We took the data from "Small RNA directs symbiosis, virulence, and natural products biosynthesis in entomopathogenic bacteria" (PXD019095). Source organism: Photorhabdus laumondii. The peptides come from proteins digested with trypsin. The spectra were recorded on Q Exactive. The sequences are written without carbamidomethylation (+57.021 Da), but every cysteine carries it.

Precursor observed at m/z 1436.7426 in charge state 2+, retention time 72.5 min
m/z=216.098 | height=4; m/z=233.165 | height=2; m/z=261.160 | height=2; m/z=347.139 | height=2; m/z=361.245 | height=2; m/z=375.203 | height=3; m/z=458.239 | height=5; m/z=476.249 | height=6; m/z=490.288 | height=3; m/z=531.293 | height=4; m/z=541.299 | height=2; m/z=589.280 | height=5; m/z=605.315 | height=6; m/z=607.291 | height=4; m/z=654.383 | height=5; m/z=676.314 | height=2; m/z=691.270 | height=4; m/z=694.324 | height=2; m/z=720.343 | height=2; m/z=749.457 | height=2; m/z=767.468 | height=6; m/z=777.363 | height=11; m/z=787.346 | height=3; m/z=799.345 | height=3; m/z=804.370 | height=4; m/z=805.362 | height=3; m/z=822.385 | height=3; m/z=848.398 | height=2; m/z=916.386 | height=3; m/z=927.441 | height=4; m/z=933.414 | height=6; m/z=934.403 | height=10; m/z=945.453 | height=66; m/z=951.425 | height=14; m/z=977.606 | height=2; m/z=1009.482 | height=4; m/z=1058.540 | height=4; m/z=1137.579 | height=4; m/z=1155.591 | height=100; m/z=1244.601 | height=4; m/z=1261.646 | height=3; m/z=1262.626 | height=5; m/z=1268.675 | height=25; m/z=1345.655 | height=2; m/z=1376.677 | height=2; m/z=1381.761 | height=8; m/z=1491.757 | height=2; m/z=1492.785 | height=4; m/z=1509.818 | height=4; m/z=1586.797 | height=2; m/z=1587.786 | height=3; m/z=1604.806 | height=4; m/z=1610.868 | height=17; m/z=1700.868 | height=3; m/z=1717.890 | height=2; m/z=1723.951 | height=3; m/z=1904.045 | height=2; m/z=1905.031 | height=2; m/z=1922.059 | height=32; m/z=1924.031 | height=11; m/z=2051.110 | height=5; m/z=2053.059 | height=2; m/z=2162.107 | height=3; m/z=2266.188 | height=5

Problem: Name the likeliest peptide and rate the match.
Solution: FINTMSQEPTITQLLPLPAGDDETLK
Assignment confidence: almost certain
Other candidates: n/a

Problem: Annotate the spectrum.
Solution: 216.098 [internal NT], 233.165 [a2], 261.160 [b2], 347.139 [internal NTM], 361.245 [y3], 375.203 [b3], 458.239 [b4-18], 476.249 [b4], 490.288 [y4], 541.299 [internal PTITQ], 589.280 [b5-18], 605.315 [y5], 607.291 [b5], 654.383 [internal PTITQL], 676.314 [b6-18], 694.324 [b6], 720.343 [y6], 777.363 [y7], 804.370 [b7-18], 805.362 [b7-17], 822.385 [b7], 848.398 [y8], 927.441 [y9-18], 933.414 [b8-18], 934.403 [b8-17], 945.453 [y9], 951.425 [b8], 1058.540 [y10], 1137.579 [y11-18], 1155.591 [y11], 1244.601 [b11-18], 1268.675 [y12], 1345.655 [b12-18], 1381.761 [y13], 1492.785 [y14-17], 1509.818 [y14], 1586.797 [b14-18], 1587.786 [b14-17], 1604.806 [b14], 1610.868 [y15], 1700.868 [b15-17], 1717.890 [b15], 1723.951 [y16], 1904.045 [y18-18], 1905.031 [y18-17], 1922.059 [y18], 2051.110 [y19], 2266.188 [y21]

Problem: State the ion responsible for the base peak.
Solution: Peak at m/z 1155.591, assigned y11: the last 11 residues (PLPAGDDETLK), charge 1+.

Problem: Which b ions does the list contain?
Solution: b2, b3, b4, b5, b6, b7, b8, b14 and b15.

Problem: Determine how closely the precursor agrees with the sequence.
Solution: Referenced to the computed m/z of 1436.7361, the error is +4.5 ppm.

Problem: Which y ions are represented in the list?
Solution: y3, y4, y5, y6, y7, y8, y9, y10, y11, y12, y13, y14, y15, y16, y18, y19 and y21.